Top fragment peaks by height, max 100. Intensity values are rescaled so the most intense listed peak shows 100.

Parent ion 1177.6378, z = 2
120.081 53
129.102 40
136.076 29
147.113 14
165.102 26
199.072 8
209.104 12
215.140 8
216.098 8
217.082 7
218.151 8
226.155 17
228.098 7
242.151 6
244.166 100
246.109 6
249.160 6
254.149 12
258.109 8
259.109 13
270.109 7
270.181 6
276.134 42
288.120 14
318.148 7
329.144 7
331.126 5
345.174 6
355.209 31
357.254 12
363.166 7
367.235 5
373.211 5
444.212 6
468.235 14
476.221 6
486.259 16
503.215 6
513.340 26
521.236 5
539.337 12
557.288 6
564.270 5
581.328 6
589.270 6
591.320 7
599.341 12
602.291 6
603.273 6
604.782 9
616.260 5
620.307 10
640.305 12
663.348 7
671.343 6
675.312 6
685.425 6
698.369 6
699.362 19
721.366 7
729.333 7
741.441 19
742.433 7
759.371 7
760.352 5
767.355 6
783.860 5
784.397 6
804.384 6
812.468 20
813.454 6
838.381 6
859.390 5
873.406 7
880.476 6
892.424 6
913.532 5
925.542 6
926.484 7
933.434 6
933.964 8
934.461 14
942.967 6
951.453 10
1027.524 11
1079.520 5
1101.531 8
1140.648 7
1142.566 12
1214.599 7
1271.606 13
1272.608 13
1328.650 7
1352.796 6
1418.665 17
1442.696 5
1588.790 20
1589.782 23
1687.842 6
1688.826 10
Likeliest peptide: ELKDIC[+57.0215]NEVLNLLDNTLIPK, probability 99%
Modifications: carbamidomethylation on C6
Molecular formula: C103H176N26O34S
Calculated mass: 2353.2563 Da
Matched intensity: 31%
Neutral mass: 2353.261 Da
Explained peaks:
m/z 147.113: y_1
m/z 244.166: y_2
m/z 357.254: y_3
m/z 685.425: y_6
m/z 913.532: y_8
m/z 1140.648: y_10
m/z 1352.796: y_12
m/z 741.441: y_13++
m/z 486.259: b_4
m/z 599.341: b_5
m/z 759.371: b_6
m/z 873.406: b_7
m/z 1101.531: b_9
m/z 1214.599: b_10
m/z 1328.650: b_11
m/z 721.366: b_12++
m/z 942.967: b_16++
m/z 129.102: y_1-H2O
m/z 226.155: y_2-H2O
m/z 926.484: y_16-NH3++
m/z 581.328: b_5-H2O
m/z 933.964: b_16-H2O++
m/z 934.461: b_16-NH3++
m/z 215.140: a_2
m/z 331.126: internal DNT
m/z 444.212: internal LDNT
Likely interfering peptide: FQSSAVM[+15.9949]ALQEASEAYLVGLFEDTNLC[+57.0215]AIHAK (3+), giving y_2 218.151, b_2 276.134, y_3 355.209, b_3 363.166, b_5 521.236, b_6 620.307, y_6 699.362, b_8 838.381, b_10 1079.520, y_10 1142.566, y_11 1271.606, y_12 1418.665, y_15 1687.842

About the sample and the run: The sample comes from Dreissena rostriformis bugensis. Recorded for this sample: material: digestive gland. The peptides come from proteins digested with trypsin. The data come from Q Exactive HF-X.